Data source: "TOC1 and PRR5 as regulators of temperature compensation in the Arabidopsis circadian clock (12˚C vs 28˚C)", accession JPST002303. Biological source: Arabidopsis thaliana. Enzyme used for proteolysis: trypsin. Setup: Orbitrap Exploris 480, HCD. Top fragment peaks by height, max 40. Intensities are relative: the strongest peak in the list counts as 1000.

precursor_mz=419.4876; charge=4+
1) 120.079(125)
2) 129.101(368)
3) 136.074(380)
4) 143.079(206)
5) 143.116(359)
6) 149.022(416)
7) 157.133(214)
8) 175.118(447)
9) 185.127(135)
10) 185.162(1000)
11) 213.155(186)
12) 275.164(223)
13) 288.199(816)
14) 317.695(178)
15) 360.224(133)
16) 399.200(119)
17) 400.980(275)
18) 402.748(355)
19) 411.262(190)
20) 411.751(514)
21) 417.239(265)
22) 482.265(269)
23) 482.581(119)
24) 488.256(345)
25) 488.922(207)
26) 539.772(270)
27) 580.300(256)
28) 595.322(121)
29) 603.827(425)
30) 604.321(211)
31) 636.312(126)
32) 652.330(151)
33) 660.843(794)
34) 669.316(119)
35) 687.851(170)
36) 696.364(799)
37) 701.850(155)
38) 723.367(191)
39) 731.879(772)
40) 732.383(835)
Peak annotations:
- y1 +R, 175.118
- y2 +L, 288.199
- y3 +E, 417.239
- y4 +Y, 580.300
- y7++ +RNL, 482.265
- y8++ +D, 539.772
- y9++ +K, 603.827
- y10++ +N, 660.843
- y11++ +A, 696.364
- y12++ +A, 731.879
- y12+++, 488.256
- b2 +VI, 213.155
- y10-NH3++, 652.330
- y11-NH3++, 687.851
- y12-NH3++, 723.367
- a2, 185.162
- AA internal, 143.079
- IA-CO internal, 157.133
- IA internal, 185.127
- Imm-Y, 136.074
- y12++ isotope, 732.383
ID: VIAANKDRNLYELR
How sure: 99%
Formula: C73H123N23O22; Calculated mass: 1673.9213 Da; Share of listed intensity explained: 67%